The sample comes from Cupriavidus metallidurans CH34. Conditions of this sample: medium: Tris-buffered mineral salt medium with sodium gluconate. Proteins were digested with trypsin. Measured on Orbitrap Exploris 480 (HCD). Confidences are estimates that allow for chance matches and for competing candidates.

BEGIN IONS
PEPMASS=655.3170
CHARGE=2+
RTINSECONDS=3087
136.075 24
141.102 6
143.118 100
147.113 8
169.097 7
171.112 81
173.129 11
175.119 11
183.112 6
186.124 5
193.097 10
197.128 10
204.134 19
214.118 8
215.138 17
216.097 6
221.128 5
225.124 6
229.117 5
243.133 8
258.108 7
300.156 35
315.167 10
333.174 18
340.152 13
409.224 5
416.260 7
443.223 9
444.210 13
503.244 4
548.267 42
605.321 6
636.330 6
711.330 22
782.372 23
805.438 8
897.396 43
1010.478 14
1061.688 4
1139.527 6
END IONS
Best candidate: GLEIDAYSQEK(+57.02) (likely)
Ions assigned:
143.118 a2
171.112 b2
897.396 y7
548.267 y4
300.156 b3
136.075 imm. Y
782.372 y6
711.330 y5
204.134 y1
333.174 y2
215.138 int LE-CO
1010.478 y8
444.210 y3-NH3
315.167 y2-H2O
443.223 y3-H2O
243.133 int LE
258.108 int QE
225.124 int LE-H2O
1139.527 y9
216.097 int SQ
186.124 y1-H2O
229.117 int ID